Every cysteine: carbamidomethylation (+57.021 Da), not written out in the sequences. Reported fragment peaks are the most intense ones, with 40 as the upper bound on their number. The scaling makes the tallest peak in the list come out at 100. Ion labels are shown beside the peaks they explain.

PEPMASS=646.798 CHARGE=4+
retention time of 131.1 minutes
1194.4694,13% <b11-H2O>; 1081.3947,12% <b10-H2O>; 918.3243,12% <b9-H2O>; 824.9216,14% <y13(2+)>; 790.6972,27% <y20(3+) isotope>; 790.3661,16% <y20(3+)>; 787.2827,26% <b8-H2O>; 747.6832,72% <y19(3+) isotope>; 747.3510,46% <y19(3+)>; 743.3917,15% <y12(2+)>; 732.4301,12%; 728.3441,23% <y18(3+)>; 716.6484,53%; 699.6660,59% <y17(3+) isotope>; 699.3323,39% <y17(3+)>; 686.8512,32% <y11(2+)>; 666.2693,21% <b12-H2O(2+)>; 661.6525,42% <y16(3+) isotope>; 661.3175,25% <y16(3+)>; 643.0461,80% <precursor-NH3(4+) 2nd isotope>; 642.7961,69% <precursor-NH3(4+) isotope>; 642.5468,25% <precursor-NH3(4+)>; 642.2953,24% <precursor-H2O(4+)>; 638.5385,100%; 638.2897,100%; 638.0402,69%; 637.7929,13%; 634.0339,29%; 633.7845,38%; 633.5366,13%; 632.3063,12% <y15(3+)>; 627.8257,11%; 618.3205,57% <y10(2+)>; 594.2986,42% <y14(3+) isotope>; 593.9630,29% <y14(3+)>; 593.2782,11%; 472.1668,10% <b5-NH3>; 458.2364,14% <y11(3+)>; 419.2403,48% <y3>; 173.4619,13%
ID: QSEGSNSDMYLHPVAMFRDPFR (prob. 99%)
Modifications: none; Formula: C112H166N32O35S2; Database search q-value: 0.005; Protein: Glutamine synthetase (Glul, P15105); Residues: 69-90; Precursor neutral mass: 2583.163 Da; Termini: one end was not made by the enzyme; Residues whose order the peaks leave open: Q1-S2, P13-D19, P20-R22

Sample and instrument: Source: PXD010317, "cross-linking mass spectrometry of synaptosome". Source organism: Mus musculus. Sample conditions: run type: fraction series; strain: C57BL/6; material: hippocampus; extract: synaptosome fraction; treatment: DSSO cross-linking; fraction: SCX fraction 18. Proteins were subjected to digestion with trypsin. The mass spectrometer used was LTQ Orbitrap Elite, with CID as the fragmentation method.